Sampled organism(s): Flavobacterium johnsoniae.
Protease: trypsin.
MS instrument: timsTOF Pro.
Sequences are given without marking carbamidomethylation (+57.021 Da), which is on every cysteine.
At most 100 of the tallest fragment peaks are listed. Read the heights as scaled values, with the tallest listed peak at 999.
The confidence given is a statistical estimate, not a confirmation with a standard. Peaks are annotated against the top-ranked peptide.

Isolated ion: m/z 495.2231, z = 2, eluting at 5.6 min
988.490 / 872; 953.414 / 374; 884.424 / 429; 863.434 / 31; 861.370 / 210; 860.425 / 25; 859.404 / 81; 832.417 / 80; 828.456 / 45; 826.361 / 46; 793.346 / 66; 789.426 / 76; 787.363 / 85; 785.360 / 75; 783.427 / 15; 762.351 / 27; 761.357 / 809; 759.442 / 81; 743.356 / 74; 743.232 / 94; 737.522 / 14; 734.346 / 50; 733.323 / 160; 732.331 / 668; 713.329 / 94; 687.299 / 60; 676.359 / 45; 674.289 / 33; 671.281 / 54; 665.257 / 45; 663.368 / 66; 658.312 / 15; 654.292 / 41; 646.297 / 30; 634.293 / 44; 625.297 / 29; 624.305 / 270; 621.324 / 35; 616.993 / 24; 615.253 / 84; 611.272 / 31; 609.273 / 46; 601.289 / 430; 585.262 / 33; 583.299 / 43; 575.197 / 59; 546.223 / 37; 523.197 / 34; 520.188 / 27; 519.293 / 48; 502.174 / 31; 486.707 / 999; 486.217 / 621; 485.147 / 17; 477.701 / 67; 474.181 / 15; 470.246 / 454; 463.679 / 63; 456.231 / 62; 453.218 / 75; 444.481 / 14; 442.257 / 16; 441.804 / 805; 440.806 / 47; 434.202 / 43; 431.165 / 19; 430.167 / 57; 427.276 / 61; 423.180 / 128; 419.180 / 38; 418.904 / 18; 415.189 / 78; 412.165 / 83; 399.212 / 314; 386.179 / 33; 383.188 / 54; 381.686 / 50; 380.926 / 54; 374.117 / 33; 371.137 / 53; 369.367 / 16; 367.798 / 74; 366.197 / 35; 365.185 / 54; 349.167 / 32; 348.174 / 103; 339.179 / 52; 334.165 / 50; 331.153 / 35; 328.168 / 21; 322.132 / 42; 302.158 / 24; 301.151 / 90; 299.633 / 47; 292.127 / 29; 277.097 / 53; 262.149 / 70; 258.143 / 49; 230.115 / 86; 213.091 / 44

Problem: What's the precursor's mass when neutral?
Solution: In daltons, 988.432, from (m/z − 1.00728) × 2.

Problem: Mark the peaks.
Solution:
precursor-NH3++ 486.707
y6+ 732.331
precursor-H2O++ 486.217
y4+ 470.246
y5+ 601.289
y3+ 399.212
y7+ 861.370
y5++ 301.151
a2+ 230.115
y4-NH3+ 453.218
y2+ 262.149
b3-H2O+ 371.137
b4-H2O+ 502.174
b4+ 520.188

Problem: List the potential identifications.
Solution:
- QEMMAHSR 99%

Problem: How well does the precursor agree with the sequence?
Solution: theoretical_mz=495.2182; error=+9.9 ppm.